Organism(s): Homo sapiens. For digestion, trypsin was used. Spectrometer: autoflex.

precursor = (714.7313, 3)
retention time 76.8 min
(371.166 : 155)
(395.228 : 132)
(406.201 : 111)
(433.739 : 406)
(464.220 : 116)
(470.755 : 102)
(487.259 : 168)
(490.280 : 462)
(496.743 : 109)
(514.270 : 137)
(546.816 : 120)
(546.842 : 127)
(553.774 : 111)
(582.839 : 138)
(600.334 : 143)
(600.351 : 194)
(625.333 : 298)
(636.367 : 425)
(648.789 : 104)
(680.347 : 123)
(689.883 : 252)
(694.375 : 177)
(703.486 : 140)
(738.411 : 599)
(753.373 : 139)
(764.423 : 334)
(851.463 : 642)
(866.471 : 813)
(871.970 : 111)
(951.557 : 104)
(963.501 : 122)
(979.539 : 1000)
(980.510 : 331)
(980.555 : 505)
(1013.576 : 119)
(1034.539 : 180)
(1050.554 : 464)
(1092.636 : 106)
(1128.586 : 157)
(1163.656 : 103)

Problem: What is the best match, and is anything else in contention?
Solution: {"RPEEIIQILAQSQGAITFK": 0.99}

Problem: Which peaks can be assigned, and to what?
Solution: 395.228: y3, 636.367: y6, 764.423: y7, 851.463: y8, 1050.554: y10, 625.333: b5, 738.411: b6, 866.471: b7, 433.739: b7++, 979.539: b8, 490.280: b8++, 1092.636: b9, 546.816: b9++, 1163.656: b10, 689.883: b12++, 694.375: y13-NH3++, 951.557: a8

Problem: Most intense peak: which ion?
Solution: For m/z 979.539, the assignment is b8: the first 8 residues (RPEEIIQI), charge 1+.

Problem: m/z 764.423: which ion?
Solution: The annotation at m/z 764.423 is y7, which stands for the last 7 residues (QGAITFK), charge 1+.

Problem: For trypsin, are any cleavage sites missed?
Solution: Missed sites: 0.

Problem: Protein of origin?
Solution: MAGUK p55 subfamily member 7 (MPP7, Q5T2T1), residues 197 to 215.